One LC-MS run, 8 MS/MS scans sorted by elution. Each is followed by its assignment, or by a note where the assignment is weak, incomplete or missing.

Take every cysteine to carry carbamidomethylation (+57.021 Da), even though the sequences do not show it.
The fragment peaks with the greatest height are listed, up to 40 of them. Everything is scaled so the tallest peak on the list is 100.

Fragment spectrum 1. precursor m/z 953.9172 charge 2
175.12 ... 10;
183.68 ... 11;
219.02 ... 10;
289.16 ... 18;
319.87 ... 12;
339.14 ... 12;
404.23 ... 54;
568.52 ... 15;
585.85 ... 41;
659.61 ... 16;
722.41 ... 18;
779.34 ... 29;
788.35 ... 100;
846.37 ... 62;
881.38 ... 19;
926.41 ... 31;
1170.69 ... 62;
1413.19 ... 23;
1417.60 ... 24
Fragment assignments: y1 (175.12) | y4 (404.23) | y7 (779.34) | y14^2 (788.35) | y16^2 (881.38) | y8 (926.41)
First choice: GSGEPAEQSHFMEDGTAR via the M+1 peak
Estimated probability: 0.90
Not ruled out: nothing close
Modifications: none | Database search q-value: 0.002 | Order not shown by the fragments: G1-S2, G3-E4, P5-H10, M12-D14, G15-A17

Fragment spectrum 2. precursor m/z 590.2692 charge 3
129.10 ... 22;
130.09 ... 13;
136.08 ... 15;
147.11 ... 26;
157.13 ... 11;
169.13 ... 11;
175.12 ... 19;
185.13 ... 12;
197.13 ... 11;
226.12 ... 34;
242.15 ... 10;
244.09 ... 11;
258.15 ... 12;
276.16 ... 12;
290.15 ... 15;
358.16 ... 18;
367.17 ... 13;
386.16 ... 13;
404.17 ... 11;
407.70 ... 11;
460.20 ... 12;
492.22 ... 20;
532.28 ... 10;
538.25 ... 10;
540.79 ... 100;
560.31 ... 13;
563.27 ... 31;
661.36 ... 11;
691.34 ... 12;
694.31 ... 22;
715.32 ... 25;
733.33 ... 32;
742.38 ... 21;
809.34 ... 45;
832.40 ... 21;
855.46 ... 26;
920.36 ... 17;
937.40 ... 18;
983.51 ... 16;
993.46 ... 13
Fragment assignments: y1-H2O (129.10) | y1-NH3 (130.09) | y1 (147.11) | int. QN[Deamidated] (244.09) | y2-H2O (258.15) | y2 (276.16) | b6-H2O^2 (358.16) | b6^2 (367.17) | b3-H2O (386.16) | b3 (404.17) | b7-H2O^2 (407.70) | y8-H2O^2 (460.20) | y4 (492.22) | b9^2 (538.25) | y5 (563.27) | y6 (694.31) | b6-H2O (715.32) | b6 (733.33) | y7 (809.34) | b7 (832.40) | y8-NH3 (920.36) | y8 (937.40)
First choice: EHHLSEVQN[Deamidated]MASEEK
Estimated probability: 0.98
Not ruled out: nothing close
Modifications: deamidation on N9 | Order not shown by the fragments: E1-H3, L4-E6, S12-E13

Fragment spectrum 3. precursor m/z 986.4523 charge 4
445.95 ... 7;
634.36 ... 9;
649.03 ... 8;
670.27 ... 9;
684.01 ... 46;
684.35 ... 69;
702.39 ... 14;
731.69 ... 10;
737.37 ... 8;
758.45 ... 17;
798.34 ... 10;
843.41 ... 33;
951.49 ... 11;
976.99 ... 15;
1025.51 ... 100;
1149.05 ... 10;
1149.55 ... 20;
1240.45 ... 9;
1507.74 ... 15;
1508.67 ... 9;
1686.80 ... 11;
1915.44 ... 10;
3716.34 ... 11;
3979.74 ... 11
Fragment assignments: b6 (670.27) | y21^3 (684.01) | y21^3 13C (684.35) | y7 (702.39) | y15^2 (737.37) | b8 (798.34) | y17^2 (843.41) | y20^2 (976.99) | y21^2 (1025.51) | y23^2 (1149.05) | y23^2 13C (1149.55)
First choice: QGEEPEGATESTGNQESCPPGIPDTGSASRPDTPGTAQK via the M+2 peak
Estimated probability: 0.50
Not ruled out: QGEEPEGATESTGN[Deamidated]QESCPPGIPDTGSASRPDTPGTAQK via the M+1 peak, 0.05
Deamidation and a 13C precursor both add about 1 Da.

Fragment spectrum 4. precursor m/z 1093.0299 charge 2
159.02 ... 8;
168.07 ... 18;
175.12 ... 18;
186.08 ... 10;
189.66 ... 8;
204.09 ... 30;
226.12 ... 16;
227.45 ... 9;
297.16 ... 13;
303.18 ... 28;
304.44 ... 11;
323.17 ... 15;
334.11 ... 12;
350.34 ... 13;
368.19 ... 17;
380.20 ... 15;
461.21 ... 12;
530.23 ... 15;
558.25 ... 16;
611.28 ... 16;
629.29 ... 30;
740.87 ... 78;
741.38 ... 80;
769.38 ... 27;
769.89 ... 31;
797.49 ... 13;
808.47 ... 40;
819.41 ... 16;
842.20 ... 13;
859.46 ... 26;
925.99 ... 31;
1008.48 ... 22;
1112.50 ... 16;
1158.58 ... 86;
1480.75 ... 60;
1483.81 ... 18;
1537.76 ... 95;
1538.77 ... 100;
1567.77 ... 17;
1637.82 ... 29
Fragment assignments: y1 (175.12) | int. PQ (226.12) | y2 (303.18) | int. PPQ (323.17) | int. GPPQ (380.20) | b6 (461.21) | b7-H2O (530.23) | b8-H2O (629.29) | y13^2 (740.87) | y13^2 13C (741.38) | y14^2 (769.38) | y14^2 13C (769.89) | y7 (859.46) | b12-H2O (1008.48) | y10 (1158.58) | y13 (1480.75) | y14 (1537.76) | y14 13C (1538.77)
First choice: SSGTGASVGPPQPSDQDTLVQR via the M+1 peak
Estimated probability: 0.75
Not ruled out: nothing close

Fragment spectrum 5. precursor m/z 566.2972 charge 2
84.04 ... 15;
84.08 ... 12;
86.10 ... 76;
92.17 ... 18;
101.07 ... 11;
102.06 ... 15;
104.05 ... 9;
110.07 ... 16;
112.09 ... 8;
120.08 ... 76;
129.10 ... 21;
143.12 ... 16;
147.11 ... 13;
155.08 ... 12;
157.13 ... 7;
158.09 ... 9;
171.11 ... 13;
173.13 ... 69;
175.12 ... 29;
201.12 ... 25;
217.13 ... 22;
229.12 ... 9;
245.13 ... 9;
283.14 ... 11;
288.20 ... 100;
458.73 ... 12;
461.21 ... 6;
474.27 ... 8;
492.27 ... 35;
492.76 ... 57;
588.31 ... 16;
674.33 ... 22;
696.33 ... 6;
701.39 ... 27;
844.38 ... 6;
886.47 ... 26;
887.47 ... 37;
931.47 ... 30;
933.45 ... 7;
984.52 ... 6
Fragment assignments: immonium L/I (86.10) | immonium R-NH3 (112.09) | immonium F (120.08) | int. PG (155.08) | y1-NH3 (158.09) | y1 (175.12) | int. DL-CO (201.12) | a2 (217.13) | int. DL (229.12) | b2 (245.13) | y2 (288.20) | y4 (474.27) | y9^2 (492.76) | y5 (588.31) | y6 (701.39) | b8 (844.38) | y8 (887.47) | y9 (984.52)
First choice: FPGQ[Deamidated]LNADLR
Estimated probability: 0.98
Not ruled out: nothing close
Modifications: deamidation on Q4 | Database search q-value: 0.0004 | Order not shown by the fragments: G3-Q4, A7-D8

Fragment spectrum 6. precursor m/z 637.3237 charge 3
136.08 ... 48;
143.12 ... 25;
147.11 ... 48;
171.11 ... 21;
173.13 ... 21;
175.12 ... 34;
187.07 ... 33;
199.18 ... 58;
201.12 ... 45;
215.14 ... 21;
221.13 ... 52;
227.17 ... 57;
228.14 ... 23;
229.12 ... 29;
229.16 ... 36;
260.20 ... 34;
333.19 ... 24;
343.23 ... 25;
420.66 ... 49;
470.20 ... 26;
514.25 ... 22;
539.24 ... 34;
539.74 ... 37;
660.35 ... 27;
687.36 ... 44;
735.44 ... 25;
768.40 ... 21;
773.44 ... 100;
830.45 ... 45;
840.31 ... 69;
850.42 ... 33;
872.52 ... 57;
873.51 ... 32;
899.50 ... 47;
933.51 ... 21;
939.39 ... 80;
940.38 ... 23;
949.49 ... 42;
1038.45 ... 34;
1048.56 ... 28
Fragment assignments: y1 (147.11) | y2 (260.20) | y14^2 (768.40) | y7 (773.44) | b7 (840.31) | y8 (872.52) | b8 (939.39) | b9 (1038.45)
First choice: M[Oxidation]QVNAEEVVVGDLVEIK and a sodium ion in place of a proton (+21.982 Da), position not fixed by the fragments
Estimated probability: 0.40
Not ruled out: nothing close

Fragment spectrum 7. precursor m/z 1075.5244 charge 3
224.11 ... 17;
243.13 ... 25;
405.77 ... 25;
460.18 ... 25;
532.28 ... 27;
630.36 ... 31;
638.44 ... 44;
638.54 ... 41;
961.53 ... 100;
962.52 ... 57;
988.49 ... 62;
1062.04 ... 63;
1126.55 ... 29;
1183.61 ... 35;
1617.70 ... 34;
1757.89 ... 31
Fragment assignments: int. EL (243.13) | y6 (630.36) | y9 (961.53) | y18^2 (988.49) | y19^2 (1062.04) | y20^2 (1126.55)
First choice: ASTDNEELLQ[Deamidated]FPLELCSDSLPPHPFPAAK
Estimated probability: 0.40
Not ruled out: ASTDN[Deamidated]EELLQFPLELCSDSLPPHPFPAAK, 0.10; ASTDNEELLQFPLELCSDSLPPHPFPAAK via the M+1 peak, 0.10
Deamidation and a 13C precursor both add about 1 Da.

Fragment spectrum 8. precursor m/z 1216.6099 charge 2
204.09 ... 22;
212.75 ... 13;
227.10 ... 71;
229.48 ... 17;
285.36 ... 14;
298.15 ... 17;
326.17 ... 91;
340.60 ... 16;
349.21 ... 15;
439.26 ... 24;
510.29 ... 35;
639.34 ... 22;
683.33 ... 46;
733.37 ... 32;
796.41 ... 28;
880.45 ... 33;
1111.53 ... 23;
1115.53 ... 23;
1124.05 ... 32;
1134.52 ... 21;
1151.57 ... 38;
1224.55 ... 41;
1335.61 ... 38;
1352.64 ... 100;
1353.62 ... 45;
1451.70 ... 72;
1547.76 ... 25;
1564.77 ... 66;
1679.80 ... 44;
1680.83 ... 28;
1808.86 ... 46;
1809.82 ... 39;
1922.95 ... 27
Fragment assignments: int. PE (227.10) | int. PEV (326.17) | int. PEVL (439.26) | b5 (510.29) | y6 (733.37) | y7 (880.45) | y19-NH3^2 (1115.53) | y19^2 (1124.05) | y10 (1224.55) | y11-NH3 (1335.61) | y11 (1352.64) | y12 (1451.70) | y13-NH3 (1547.76) | y13 (1564.77) | y14 (1679.80) | b15-H2O (1680.83) | y15 (1808.86)
First choice: LAPEVLEDLVQNTEFSEQELK via the M+1 peak
Estimated probability: 0.90
Not ruled out: nothing close
Modifications: none | Order not shown by the fragments: L1-A2, P3-V5, N12-E14, S16-K21

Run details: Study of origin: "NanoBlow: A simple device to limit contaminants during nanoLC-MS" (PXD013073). The sample derives from Mus musculus. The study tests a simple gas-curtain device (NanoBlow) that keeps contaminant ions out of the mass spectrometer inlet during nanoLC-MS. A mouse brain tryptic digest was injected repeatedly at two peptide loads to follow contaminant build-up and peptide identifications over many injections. Experimental condition: material: brain tryptic digest; dose: 100 ng peptide injected. The sample was digested using trypsin. Peptides were fragmented with HCD and the spectra were recorded on Q Exactive.